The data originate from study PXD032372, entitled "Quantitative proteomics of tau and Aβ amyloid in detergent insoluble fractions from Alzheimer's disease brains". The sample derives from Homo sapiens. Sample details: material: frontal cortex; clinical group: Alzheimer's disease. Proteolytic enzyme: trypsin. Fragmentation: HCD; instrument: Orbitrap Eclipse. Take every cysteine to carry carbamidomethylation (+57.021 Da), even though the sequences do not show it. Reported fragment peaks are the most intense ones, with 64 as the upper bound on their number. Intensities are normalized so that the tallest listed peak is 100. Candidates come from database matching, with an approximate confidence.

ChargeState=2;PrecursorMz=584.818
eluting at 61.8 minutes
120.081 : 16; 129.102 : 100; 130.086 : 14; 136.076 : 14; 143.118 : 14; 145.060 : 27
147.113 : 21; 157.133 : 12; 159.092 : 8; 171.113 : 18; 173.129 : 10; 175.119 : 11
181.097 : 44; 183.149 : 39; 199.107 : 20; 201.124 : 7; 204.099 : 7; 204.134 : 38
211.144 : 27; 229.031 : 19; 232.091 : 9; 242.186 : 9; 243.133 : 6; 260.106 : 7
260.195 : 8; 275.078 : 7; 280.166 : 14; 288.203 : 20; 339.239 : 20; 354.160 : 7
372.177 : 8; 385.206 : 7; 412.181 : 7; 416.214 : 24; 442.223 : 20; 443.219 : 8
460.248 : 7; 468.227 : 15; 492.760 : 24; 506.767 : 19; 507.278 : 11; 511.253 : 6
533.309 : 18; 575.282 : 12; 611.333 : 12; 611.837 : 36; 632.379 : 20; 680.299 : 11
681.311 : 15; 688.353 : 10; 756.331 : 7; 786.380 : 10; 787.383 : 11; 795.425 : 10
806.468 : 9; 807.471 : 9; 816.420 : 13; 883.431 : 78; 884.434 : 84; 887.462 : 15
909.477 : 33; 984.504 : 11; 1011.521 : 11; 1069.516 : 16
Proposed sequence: ALPAQLDGDLR
Match confidence: fairly high, 90%
Not ruled out: none
Modified residues: none
Elemental formula: C50H85N15O17
Monoisotopic mass: 1167.6248 Da
Matched intensity: 12%
Cleavages seen: 8 of 10
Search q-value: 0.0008
Organism: Homo sapiens
Observed mass: 1167.621 Da
Explained peaks:
120.081 : 16 <?>; 129.102 : 100 <?>; 130.086 : 14 <?>; 136.076 : 14 <?>; 143.118 : 14 <?>; 145.060 : 27 <?>
147.113 : 21 <?>; 157.133 : 12 <a(2)>; 159.092 : 8 <?>; 171.113 : 18 <?>; 173.129 : 10 <?>; 175.119 : 11 <y(1)>
181.097 : 44 <?>; 183.149 : 39 <?>; 199.107 : 20 <?>; 201.124 : 7 <?>; 204.099 : 7 <?>; 204.134 : 38 <?>
211.144 : 27 <?>; 229.031 : 19 <?>; 232.091 : 9 <?>; 242.186 : 9 <?>; 243.133 : 6 <?>; 260.106 : 7 <?>
260.195 : 8 <?>; 275.078 : 7 <?>; 280.166 : 14 <?>; 288.203 : 20 <y(2)>; 339.239 : 20 <?>; 354.160 : 7 <?>
372.177 : 8 <?>; 385.206 : 7 <?>; 412.181 : 7 <?>; 416.214 : 24 <?>; 442.223 : 20 <?>; 443.219 : 8 <y(4)-NH3>
460.248 : 7 <y(4)>; 468.227 : 15 <?>; 492.760 : 24 <y(9)²⁺>; 506.767 : 19 <?>; 507.278 : 11 <?>; 511.253 : 6 <?>
533.309 : 18 <?>; 575.282 : 12 <y(5)>; 611.333 : 12 <?>; 611.837 : 36 <?>; 632.379 : 20 <?>; 680.299 : 11 <?>
681.311 : 15 <?>; 688.353 : 10 <y(6)>; 756.331 : 7 <?>; 786.380 : 10 <?>; 787.383 : 11 <?>; 795.425 : 10 <?>
806.468 : 9 <?>; 807.471 : 9 <?>; 816.420 : 13 <y(7)>; 883.431 : 78 <?>; 884.434 : 84 <?>; 887.462 : 15 <y(8)>
909.477 : 33 <?>; 984.504 : 11 <y(9)>; 1011.521 : 11 <?>; 1069.516 : 16 <?>
Another precursor seems to contribute: VCNYVSWIK/2 at m/z 584.79, with y(1) 147.113, b(2) 260.106, y(2) 260.195, y(4) 533.309, y(5) 632.379, y(7) 909.477, y(8) 1069.516